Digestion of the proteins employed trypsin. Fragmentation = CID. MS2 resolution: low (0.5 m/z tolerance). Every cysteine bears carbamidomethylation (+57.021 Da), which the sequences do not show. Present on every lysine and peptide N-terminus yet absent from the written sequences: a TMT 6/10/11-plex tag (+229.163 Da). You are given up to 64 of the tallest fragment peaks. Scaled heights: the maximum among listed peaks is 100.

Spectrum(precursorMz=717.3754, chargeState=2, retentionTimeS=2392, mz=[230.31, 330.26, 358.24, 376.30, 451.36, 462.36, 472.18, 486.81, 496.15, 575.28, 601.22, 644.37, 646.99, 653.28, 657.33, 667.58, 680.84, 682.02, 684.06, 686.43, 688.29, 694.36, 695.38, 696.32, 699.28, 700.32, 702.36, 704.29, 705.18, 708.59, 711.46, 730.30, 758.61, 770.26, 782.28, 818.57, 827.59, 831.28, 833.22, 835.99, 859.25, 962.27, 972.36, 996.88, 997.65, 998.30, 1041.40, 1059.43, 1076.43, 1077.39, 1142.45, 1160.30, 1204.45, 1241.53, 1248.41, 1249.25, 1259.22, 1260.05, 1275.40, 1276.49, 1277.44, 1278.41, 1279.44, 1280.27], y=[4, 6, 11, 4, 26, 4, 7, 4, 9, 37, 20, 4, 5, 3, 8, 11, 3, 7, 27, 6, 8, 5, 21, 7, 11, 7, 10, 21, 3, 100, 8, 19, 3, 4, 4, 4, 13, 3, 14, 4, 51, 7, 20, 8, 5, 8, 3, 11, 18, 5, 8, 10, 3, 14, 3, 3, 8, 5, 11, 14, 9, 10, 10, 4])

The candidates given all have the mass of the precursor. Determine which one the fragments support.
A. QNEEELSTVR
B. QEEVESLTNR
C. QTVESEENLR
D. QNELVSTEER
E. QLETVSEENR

Candidate A, QNEEELSTVR. Matched b and y ions per candidate: 15 for A, 5 for B, 4 for C, 7 for D and 3 for E.

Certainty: 99%
Marked peaks:
y5	575.28
y6	704.29
y7	833.22
y8	962.27
y9	1076.43
b1	358.24
b2	472.18
b3	601.22
b4	730.30
b5	859.25
b6	972.36
b7	1059.43
y6-H2O	686.43
b7-H2O	1041.40
b8-H2O	1142.45
b9-H2O	1241.53
a1	330.26
a4	702.36
a5	831.28
precursor-H2O++	708.59
y6 13C	705.18
y9 13C	1077.39